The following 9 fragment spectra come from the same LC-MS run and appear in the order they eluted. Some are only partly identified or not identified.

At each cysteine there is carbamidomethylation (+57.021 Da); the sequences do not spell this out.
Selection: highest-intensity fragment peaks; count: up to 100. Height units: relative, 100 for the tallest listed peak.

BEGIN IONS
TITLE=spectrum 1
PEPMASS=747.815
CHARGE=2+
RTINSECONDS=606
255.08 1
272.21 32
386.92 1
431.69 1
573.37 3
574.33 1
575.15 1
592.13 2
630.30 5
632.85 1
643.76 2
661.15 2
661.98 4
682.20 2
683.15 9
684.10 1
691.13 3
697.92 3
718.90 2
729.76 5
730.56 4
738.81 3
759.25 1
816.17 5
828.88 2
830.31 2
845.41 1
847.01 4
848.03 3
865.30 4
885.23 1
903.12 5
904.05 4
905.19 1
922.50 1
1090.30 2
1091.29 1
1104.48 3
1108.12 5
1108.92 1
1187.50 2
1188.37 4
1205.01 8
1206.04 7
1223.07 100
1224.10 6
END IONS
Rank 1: LGGM[Dioxidation]SNSGEGGEDPR
Conf.: strong
Bonds covered: 6 of 14
From protein: Glutamate synthase (NADH) large subunit (C8U37_10539, A0A2T5IMV9)
Residues: 906-920
Species: Trichococcus patagoniensis
Assignments:
1223.07	b13
272.21	y2
683.15	y14-NH3++
1224.10	b13 isotope
630.30	y6
816.17	y8
865.30	b9
573.37	y5
1104.48	y11
738.81	parent-H2O++
661.15	b7-H2O
592.13	b6

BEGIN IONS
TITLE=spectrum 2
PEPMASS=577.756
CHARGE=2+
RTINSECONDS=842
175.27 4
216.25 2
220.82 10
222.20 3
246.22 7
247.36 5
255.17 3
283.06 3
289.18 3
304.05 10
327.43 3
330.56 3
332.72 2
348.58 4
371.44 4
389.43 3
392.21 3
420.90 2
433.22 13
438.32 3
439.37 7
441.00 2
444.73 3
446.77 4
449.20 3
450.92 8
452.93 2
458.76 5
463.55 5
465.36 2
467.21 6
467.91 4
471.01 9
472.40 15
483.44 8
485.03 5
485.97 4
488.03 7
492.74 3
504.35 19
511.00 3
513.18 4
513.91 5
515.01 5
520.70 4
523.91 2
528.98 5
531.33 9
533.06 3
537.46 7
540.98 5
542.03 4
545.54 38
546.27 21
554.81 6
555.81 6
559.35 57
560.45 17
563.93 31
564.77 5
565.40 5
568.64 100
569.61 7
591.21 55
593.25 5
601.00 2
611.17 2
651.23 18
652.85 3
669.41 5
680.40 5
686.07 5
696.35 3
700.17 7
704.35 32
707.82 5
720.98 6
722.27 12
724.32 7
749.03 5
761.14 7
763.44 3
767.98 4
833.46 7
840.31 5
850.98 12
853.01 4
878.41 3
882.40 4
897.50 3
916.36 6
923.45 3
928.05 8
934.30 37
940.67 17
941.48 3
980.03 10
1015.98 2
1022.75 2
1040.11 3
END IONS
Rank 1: GM[Dioxidation]TELSAEER
Conf.: strong
Bonds covered: 5 of 9
From protein: DNA-directed RNA polymerase subunit beta (rpoB, A0A2T5IJE2)
Residues: 846-855
Species: Trichococcus patagoniensis
Assignments:
568.64	parent-H2O++
591.21	y5
934.30	y8
704.35	y6
563.93	b5
546.27	b5-H2O
504.35	y4
651.23	b6
433.22	y3
722.27	b7
304.05	y2 or b3-H2O
220.82	b2
450.92	b4
916.36	y8-H2O
564.77	b5 isotope

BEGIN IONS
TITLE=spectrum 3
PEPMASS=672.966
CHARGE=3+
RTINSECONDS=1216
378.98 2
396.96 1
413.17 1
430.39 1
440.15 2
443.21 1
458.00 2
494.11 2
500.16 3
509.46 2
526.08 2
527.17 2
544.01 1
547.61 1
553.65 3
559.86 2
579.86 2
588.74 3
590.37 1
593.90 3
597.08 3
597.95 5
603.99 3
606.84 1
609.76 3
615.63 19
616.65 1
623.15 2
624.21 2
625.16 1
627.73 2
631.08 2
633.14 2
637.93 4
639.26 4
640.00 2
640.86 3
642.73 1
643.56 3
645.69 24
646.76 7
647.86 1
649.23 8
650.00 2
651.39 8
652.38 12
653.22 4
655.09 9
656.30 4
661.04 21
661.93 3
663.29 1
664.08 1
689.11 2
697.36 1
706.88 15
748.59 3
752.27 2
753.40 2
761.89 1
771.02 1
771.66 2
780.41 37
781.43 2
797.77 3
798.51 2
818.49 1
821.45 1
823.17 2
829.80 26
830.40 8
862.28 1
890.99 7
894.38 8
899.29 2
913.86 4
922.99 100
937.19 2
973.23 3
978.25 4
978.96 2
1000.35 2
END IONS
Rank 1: ATGEVM[Dioxidation]AMGHTFEESM[Oxidation]LK
Conf.: moderate
Alternatives: ATGEVMAM[Dioxidation]GHTFEESM[Oxidation]LK - very weak
Same sequence; the site is what is uncertain.
Assignments, assuming the first:
922.99	y16++
780.41	y13++
829.80	y14++
615.63	y16+++
894.38	y15++
597.95	y10++
752.27	y6
1000.35	y8
559.86	b11++

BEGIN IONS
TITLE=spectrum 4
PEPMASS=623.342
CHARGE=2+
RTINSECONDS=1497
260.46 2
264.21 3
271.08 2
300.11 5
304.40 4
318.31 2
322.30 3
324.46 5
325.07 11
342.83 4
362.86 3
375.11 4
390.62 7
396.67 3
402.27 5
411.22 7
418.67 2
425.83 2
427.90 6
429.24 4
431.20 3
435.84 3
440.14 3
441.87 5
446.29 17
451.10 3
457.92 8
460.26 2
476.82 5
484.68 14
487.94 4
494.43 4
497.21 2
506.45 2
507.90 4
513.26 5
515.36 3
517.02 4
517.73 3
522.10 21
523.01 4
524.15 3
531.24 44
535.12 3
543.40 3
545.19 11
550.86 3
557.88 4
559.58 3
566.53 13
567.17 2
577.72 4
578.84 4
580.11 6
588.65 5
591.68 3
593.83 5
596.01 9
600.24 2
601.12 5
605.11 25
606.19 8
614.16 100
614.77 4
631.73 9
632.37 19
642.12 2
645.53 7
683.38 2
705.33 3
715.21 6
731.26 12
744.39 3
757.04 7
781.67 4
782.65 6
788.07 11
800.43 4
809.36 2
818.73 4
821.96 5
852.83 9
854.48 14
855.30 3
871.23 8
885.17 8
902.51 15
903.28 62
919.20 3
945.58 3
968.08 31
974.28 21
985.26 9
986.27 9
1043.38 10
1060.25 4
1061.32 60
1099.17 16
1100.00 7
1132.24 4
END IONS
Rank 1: IASAN[Deamidated]GVSVADLK
Conf.: very strong
Bonds covered: 8 of 12
From protein: Peptidoglycan hydrolase (C8U37_109147, A0A2T5IKN3)
Residues: 941-953
Species: Trichococcus patagoniensis
Assignments:
903.28	y9
1061.32	y11
531.24	y11++
522.10	y11-H2O++
974.28	y10
632.37	y6
566.53	y12++
731.26	y7
325.07	b4-H2O
545.19	y5
1043.38	y11-H2O
871.23	b10
375.11	y3

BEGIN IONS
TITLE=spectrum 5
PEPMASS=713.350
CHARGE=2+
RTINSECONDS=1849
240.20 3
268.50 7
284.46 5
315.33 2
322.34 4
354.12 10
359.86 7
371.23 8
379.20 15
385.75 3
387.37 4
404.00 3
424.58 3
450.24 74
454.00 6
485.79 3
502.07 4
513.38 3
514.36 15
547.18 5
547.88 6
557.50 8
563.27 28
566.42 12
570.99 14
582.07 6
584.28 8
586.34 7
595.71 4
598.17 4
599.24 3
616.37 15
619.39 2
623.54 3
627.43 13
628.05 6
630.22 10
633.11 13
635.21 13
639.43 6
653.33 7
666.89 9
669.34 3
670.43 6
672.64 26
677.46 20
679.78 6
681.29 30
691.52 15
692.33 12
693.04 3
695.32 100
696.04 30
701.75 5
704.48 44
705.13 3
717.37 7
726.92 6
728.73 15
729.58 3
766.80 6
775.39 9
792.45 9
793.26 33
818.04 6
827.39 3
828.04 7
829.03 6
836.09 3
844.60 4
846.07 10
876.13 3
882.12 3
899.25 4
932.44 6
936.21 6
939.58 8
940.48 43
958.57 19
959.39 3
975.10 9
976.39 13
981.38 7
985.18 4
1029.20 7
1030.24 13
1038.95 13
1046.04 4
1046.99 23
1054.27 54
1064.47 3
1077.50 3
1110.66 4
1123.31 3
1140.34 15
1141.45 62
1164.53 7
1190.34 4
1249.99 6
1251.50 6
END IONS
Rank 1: GNISNFTQ[Deamidated]LAGM[Oxidation]R
Conf.: strong
Bonds covered: 8 of 12
From protein: DNA-directed RNA polymerase subunit beta' (rpoC, A0A2T5IJC0)
Residues: 736-748
Species: Trichococcus patagoniensis
Assignments:
450.24	y4
1141.45	y10
1054.27	y9
704.48	parent-H2O++
940.48	y8
793.26	y7
563.27	y5
379.20	y3
616.37	b6-NH3
633.11	b6
976.39	b9
354.12	b4-H2O
775.39	y7-H2O
717.37	b7-NH3
1251.50	b12

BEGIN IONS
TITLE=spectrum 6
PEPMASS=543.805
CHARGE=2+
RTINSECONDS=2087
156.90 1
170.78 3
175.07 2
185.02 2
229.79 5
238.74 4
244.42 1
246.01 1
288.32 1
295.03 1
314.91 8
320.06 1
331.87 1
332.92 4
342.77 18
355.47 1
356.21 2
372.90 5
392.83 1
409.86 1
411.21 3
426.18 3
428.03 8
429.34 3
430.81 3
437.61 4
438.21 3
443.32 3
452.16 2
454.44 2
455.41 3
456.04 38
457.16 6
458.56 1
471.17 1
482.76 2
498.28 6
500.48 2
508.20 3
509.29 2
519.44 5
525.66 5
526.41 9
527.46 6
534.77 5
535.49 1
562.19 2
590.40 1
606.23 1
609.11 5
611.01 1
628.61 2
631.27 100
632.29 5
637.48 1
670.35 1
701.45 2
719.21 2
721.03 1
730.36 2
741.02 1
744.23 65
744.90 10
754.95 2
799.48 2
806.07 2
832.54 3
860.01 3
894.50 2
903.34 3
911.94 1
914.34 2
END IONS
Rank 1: N[Deamidated]GGILPM[Oxidation]VIR
Conf.: very strong
Bonds covered: 4 of 9
From protein: Aconitate hydratase (C8U37_101223, A0A2T5IRD3)
Residues: 887-896
Species: Trichococcus patagoniensis
Assignments:
631.27	y5
744.23	y6
456.04	b5
342.77	b4
428.03	a5
314.91	a4
457.16	b5 isotope
632.29	y5 isotope
229.79	b3
914.34	y8

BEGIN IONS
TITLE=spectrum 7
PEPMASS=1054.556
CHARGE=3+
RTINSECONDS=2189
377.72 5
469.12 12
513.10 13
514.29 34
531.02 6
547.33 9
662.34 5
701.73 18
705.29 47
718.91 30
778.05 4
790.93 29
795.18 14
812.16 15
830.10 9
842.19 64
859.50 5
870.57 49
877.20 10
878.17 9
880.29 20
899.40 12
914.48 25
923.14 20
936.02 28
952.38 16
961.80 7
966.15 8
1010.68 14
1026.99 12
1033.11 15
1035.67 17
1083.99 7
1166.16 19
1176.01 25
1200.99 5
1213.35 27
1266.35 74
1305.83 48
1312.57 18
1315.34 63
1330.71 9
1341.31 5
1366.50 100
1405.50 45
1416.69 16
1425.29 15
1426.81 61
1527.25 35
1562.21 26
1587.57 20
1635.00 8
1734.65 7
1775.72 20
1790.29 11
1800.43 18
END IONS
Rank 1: SAATVTPTTPTTPTVTPGTTTVTVASGDTLWK via the M+1 peak
Conf.: moderate
Assignments:
1366.50	y27++
1315.34	y26++
1426.81	b15
1166.16	y23++
899.40	a10
877.20	y8
547.33	y4
1734.65	y17
1083.99	b23-H2O++
662.34	y5

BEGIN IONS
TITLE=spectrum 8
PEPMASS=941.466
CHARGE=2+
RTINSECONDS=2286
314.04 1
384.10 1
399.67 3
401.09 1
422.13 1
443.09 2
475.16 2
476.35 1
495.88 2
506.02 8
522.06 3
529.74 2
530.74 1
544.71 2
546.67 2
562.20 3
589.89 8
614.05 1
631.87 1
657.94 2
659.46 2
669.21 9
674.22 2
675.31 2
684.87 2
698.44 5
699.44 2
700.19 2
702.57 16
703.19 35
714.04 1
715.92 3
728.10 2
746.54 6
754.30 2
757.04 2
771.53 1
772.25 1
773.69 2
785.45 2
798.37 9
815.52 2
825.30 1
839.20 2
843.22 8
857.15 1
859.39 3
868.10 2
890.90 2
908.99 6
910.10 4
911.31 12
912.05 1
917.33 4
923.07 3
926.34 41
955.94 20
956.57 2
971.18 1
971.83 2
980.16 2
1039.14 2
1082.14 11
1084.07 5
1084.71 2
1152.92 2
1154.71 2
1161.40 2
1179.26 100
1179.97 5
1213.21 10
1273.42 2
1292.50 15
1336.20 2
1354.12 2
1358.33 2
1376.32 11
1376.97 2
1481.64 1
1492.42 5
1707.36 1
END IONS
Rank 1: M[Dioxidation]LIAELPGVGAEYPM[Oxidation]SR
Conf.: strong
Bonds covered: 8 of 16
From protein: Aldehyde-alcohol dehydrogenase (C8U37_1337, A0A2T5I843)
Residues: 332-348
Species: Trichococcus patagoniensis
Assignments:
1179.26	y11
926.34	y8
703.19	b6
702.57	y13-H2O++ or y13-NH3++
1292.50	y12
1376.32	b13
1082.14	y10
1213.21	b12
669.21	y5
798.37	y6
506.02	y4
746.54	y14++
1492.42	y14
562.20	a5

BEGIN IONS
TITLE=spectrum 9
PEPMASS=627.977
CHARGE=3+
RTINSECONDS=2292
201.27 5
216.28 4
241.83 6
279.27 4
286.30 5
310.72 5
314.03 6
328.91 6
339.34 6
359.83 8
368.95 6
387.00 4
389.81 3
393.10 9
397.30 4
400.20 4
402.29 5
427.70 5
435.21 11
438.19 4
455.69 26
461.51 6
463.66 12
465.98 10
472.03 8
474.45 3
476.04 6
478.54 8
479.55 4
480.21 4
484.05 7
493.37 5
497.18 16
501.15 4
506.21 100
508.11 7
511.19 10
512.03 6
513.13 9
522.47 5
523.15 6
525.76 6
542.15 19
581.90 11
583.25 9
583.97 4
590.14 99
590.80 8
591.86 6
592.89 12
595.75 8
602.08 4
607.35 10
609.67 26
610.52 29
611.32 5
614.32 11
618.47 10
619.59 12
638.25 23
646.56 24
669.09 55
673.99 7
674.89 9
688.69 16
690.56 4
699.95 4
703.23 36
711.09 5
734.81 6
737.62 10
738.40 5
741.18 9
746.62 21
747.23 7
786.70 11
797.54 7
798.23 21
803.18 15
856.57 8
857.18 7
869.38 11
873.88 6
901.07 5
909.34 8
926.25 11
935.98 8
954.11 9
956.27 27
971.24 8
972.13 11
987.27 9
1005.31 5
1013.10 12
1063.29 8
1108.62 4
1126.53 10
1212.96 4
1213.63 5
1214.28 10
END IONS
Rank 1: M[Dioxidation]LIAELPGVGAEYPM[Oxidation]SR
Conf.: strong
Bonds covered: 10 of 16
From protein: Aldehyde-alcohol dehydrogenase (C8U37_1337, A0A2T5I843)
Residues: 332-348
Species: Trichococcus patagoniensis
Assignments:
506.21	y4
590.14	b5 or y11++
669.09	y5
703.23	b6
956.27	b9
646.56	y12++
746.62	y14++
798.23	y6
688.69	b13++
803.18	y15++
463.66	y8++
435.21	y7++
926.25	y8
869.38	y7
737.62	b14++ or y14-H2O++
607.35	b12++
513.13	y9++
478.54	b9++
857.18	b8
1213.63	b12

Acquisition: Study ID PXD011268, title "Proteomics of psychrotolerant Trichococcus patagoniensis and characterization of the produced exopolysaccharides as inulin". Species of origin: Trichococcus patagoniensis. Conditions of this sample: strain: DSM 18806T; material: cells; treatment: growth at 0 °C; extract: French press lysate, in-gel tryptic digest; fraction: gel slice a. Protease for the digest: trypsin. The mass spectrometer used was LTQ Orbitrap, with CID as the fragmentation method. Low-resolution MS/MS; allow 0.5 m/z on fragment masses.